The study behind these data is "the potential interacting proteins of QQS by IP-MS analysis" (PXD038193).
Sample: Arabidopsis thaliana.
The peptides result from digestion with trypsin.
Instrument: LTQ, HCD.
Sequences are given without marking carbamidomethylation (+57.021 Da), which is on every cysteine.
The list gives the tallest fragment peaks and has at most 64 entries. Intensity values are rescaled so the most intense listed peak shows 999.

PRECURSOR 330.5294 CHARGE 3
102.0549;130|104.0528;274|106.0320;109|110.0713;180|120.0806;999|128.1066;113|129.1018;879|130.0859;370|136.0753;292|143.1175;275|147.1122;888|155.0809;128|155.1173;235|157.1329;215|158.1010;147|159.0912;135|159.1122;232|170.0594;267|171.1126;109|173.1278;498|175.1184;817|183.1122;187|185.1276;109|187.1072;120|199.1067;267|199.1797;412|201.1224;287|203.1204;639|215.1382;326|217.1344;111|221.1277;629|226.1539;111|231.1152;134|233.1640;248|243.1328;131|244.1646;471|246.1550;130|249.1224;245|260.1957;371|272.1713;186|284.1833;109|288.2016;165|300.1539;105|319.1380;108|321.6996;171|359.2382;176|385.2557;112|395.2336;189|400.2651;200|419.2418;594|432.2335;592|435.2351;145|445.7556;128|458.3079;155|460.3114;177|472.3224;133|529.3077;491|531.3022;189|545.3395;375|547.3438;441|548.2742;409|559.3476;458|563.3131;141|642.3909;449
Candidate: VTFIEKPR (prob. 0.99)
Modifications: none
Molecular formula: C46H76N12O12
Monoisotopic mass: 988.5706 Da
Mass error: -4.2 ppm
Matched intensity: 25%
Backbone bonds with an ion: 7 of 7
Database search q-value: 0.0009
Precursor neutral mass: 988.566 Da
Fragment ions:
175.1184 y1 +R
272.1713 y2 +P
400.2651 y3 +K
529.3077 y4 +E
642.3909 y5 +I
321.6996 y5(2+)
395.2336 y6(2+) +F
445.7556 y7(2+) +T
201.1224 b2 +VT
183.1122 b2-H2O
173.1278 a2
102.0549 imm. E
120.0806 imm. F